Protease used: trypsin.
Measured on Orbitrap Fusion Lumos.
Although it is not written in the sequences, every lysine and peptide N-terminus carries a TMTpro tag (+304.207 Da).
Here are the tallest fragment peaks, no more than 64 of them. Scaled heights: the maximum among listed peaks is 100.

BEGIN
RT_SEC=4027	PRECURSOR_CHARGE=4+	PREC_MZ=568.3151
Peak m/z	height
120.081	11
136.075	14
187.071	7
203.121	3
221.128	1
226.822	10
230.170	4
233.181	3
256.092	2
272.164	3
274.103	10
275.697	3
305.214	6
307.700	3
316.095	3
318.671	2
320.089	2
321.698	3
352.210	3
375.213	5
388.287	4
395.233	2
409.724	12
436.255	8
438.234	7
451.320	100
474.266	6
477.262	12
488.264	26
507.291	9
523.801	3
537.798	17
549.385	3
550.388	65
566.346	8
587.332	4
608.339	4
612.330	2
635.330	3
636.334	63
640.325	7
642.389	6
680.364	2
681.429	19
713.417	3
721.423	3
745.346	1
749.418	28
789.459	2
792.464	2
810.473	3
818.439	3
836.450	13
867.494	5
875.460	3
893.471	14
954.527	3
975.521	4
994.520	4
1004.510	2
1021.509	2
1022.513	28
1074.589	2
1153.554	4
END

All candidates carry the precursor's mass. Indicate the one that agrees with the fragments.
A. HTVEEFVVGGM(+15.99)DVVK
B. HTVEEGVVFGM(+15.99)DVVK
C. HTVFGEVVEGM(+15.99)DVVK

C, which is HTVFGEVVEGM(+15.99)DVVK. Counting the matched b and y ions gives 7 for A, 7 for B and 14 for C.

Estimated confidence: 99%
Ion assignments: 451.320 is y1; 550.388 is y2; 275.697 is y2^2+; 272.164 is b2^2+; 642.389 is b3; 321.698 is b3^2+; 789.459 is b4; 395.233 is b4^2+; 975.521 is b6; 488.264 is b6^2+; 1074.589 is b7; 537.798 is b7^2+; 587.332 is b8^2+; 680.364 is b10^2+; 187.071 is internal-GE; 320.089 is internal-GM(+15.99)D; 120.081 is immonium F; 305.214 is intact tag